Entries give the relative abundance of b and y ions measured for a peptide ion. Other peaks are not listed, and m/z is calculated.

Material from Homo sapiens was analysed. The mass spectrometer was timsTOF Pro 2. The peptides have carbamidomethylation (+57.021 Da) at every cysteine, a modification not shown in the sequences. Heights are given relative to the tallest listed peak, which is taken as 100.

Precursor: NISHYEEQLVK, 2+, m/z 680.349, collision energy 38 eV
228.134 38 b2
246.181 19 y2
315.166 25 b3
359.265 20 y3
452.225 27 b4
487.324 17 y4
615.289 27 b5
616.366 45 y5
744.331 55 b6
745.409 68 y6
873.374 98 b7
908.472 100 y7
1001.432 89 b8
1045.531 73 y8
1114.516 67 b9
1132.563 41 y9
1213.585 18 b10
1245.647 7 y10

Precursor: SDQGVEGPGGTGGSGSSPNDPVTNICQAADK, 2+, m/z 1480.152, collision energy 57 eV
333.177 100 y3
404.214 77 y4
532.273 82 y5
616.257 71 b6
673.279 22 b7
692.303 60 y6
770.332 56 b8
827.353 62 b9
884.374 14 b10
919.430 54 y8
985.422 73 b11
1020.478 24 y9
1042.444 77 b12
1099.465 42 b13
1216.599 45 y11
1243.519 29 b15
1417.583 13 b17

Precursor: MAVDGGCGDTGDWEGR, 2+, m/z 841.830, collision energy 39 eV
203.085 59 b2
302.153 40 b3
361.183 66 y3
417.180 67 b4
474.202 79 b5
531.223 46 b6
547.262 100 y4
662.289 44 y5
691.254 44 b7
719.311 79 y6
748.275 39 b8
820.358 94 y7
863.302 58 b9
935.385 76 y8
964.350 64 b10
992.407 93 y9
1021.371 36 b11
1136.398 17 b12
1152.438 28 y10
1209.459 52 y11
1266.480 24 y12
1322.478 14 b13
1381.507 44 y13
1480.576 24 y14

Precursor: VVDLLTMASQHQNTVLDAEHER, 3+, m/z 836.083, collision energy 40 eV
314.171 49 b3
321.154 82 y5(2+)
427.255 38 b4
441.220 22 y3
641.300 41 y5
641.387 79 b6
724.847 50 y12(2+)
756.327 47 y6
769.885 100 b14(2+)
832.393 63 y14(2+)
867.911 30 y15(2+)
869.411 31 y7
933.432 82 y16(2+)
968.480 34 y8
983.955 91 y17(2+)
1040.497 55 y18(2+)
1097.039 42 y19(2+)
1154.553 26 y20(2+)
1183.570 69 y10
1448.688 25 y12

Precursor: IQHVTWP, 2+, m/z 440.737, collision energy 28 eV
379.209 100 b3
478.277 39 b4
579.325 42 b5
639.325 22 y5
765.404 22 b6

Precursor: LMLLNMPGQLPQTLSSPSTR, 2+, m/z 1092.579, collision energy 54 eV
358.216 62 b3
460.251 57 y4
471.300 40 b4
547.283 25 y5
585.343 81 b5
634.315 100 y6
716.383 94 b6
813.436 23 b7
1073.559 67 y10
1111.600 40 b10
1186.643 94 y11
1371.723 18 y13
1468.775 15 y14
1599.816 47 y15

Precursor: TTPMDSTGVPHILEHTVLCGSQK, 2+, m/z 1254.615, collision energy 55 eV
579.255 83 y5
692.340 71 y6
734.303 54 b7
791.324 78 b8
791.408 62 y7
890.392 37 b9
1158.557 100 y10
1350.672 60 b13
1618.837 17 y14